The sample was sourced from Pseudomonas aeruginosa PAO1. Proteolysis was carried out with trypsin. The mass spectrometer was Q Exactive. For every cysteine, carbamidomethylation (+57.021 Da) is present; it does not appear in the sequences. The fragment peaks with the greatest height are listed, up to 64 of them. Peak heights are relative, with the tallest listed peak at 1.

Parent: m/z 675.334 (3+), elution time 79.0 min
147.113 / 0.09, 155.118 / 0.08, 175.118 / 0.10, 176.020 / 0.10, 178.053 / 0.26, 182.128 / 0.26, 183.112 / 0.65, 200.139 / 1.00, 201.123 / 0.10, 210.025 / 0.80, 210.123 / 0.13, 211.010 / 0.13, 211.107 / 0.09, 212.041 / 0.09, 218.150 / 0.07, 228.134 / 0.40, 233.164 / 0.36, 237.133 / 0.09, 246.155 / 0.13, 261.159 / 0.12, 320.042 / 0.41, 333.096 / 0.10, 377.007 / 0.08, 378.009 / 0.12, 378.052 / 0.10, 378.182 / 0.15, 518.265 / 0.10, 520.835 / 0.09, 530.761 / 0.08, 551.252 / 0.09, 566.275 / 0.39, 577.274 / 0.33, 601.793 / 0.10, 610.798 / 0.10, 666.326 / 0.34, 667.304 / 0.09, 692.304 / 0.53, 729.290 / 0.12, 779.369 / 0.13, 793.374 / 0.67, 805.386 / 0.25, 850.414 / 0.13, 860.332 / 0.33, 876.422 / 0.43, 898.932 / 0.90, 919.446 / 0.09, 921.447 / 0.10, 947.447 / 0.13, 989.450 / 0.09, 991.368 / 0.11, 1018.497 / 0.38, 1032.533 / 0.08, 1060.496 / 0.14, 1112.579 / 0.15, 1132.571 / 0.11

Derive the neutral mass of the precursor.
2022.980 Da, which is the difference m/z − 1.00728 multiplied by 3.

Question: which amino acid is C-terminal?
Lysine, K.

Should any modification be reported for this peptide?
No, nothing to report.

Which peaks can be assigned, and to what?
147.113: y1 | 200.139: a2 | 201.123: y2-NH3 | 210.123: b2-H2O | 211.107: b2-NH3 | 218.150: y2 | 228.134: b2 | 378.182: y3 | 530.761: b11-NH3 2+ | 566.275: b12-NH3 2+ | 577.274: y5 | 601.793: b13-NH3 2+ | 692.304: y6 | 805.386: y7 | 850.414: y17 2+ | 876.422: y8 | 898.932: y18 2+ | 1018.497: y10 | 1060.496: b11-NH3

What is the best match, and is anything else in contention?
QVPASSHADIAAALDAQCAK
Estimated probability: 99%

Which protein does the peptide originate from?
Dihydrofolate synthase/folylpolyglutamate synthase (folC, Q9HZA8), residues 379 to 398.

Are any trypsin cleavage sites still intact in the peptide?
No missed sites.